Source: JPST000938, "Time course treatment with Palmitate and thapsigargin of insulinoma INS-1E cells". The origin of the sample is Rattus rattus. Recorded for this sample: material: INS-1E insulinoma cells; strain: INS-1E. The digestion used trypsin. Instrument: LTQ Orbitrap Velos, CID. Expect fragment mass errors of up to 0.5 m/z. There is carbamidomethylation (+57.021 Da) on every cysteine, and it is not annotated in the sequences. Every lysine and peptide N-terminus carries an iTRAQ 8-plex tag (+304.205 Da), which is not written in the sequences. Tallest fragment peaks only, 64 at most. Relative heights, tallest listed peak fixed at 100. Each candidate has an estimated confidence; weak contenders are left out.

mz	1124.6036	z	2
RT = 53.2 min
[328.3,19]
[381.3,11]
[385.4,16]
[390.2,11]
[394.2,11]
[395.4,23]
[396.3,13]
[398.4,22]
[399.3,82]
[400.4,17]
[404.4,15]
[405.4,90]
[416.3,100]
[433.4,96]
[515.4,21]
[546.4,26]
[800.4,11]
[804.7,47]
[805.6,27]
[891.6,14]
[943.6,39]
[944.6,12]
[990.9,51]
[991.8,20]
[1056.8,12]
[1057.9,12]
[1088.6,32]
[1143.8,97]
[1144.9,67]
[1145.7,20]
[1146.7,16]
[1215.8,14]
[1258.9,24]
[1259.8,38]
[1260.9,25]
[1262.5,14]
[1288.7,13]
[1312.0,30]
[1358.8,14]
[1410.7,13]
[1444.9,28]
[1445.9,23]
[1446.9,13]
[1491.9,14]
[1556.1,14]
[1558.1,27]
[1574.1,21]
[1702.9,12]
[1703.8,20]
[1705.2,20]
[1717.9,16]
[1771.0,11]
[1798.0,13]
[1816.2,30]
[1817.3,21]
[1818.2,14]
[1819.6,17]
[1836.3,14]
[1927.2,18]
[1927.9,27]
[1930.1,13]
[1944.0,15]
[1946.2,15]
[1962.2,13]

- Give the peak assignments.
  y3 +QLR 416.3
y4 +V 515.4
y8 943.6
y9 +L 1056.8
y10 +S 1143.8
y11 +D 1258.9
y13 +SV 1444.9
y14 +E 1574.1
y15 +E 1702.9
y16 +L 1816.2
b1 +Q 433.4
b2 +L 546.4
b4 +EE 804.7
b5 +S 891.6
b6 +V 990.9
b11 1491.9
y3-H2O 398.4
y3-NH3 399.3
y16-H2O 1798.0
b7-NH3 1088.6
b9-NH3 1288.7
b15-NH3 1944.0
a1 405.4
y3-NH3 isotope 400.4
b4 isotope 805.6
y8 isotope 944.6
b6 isotope 991.8
y10 isotope 1144.9
y13 isotope 1445.9
y16 isotope 1817.3

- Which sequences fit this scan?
  QLEESVDSLGEELVQLR - near certain

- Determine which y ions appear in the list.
  y3, y4, y8, y9, y10, y11, y13, y14, y15 and y16.

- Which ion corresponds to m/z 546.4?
  m/z 546.4 is assigned as b2, that is, the first 2 residues (QL), charge 1+.